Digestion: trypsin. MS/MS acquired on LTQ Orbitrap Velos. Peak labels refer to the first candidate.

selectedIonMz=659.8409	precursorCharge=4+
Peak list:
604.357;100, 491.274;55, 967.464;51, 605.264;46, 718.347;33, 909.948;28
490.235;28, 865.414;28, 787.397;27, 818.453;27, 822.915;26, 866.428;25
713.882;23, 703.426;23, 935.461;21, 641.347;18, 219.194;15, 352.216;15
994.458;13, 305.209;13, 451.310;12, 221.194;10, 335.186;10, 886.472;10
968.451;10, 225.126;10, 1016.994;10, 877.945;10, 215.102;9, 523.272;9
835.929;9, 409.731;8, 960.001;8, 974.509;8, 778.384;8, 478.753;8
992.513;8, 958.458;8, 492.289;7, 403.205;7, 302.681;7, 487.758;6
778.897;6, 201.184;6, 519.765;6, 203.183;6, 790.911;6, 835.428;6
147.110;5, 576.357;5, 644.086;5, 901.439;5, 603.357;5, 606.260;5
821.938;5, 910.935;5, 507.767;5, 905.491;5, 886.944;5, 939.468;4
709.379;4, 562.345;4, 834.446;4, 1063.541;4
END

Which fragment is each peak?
{"403.205": "y4+", "490.235": "y5+", "605.264": "y6+", "718.347": "y7+", "865.414": "y8+", "994.458": "y9+", "713.882": "y10++", "787.397": "y11++", "822.915": "y12++", "866.428": "y13++", "909.948": "y14++", "967.464": "y15++", "1016.994": "y16++", "491.274": "b2+", "604.357": "b3+", "703.426": "b4+", "818.453": "b5+", "905.491": "b6+", "992.513": "b7+", "1063.541": "b8+", "821.938": "b10++", "886.472": "b11++", "960.001": "b12++", "778.384": "y11-H2O++", "778.897": "y11-NH3++", "901.439": "y14-NH3++", "935.461": "y15-CH4SO++", "958.458": "y15-H2O++", "974.509": "b7-H2O+", "877.945": "b11-NH3++", "576.357": "a3+", "215.102": "internal VD", "562.345": "internal K(itraq8)E", "709.379": "internal M(ox)K(itraq8)E", "305.209": "whole tag"}

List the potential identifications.
1. (itraq8)-GELVDSSAM(ox)K(itraq8)EFLDSGNGR, 0.99

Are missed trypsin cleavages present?
1, C-terminal to K10.

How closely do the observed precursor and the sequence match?
Calculation gives m/z 659.8416, hence an error of -1.1 ppm.

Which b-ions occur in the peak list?
b2, b3, b4, b5, b6, b7, b8, b10, b11 and b12.

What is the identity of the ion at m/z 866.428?
The m/z 866.428 peak is y13++, meaning the last 13 residues (SAMKEFLDSGNGR), charge 2+.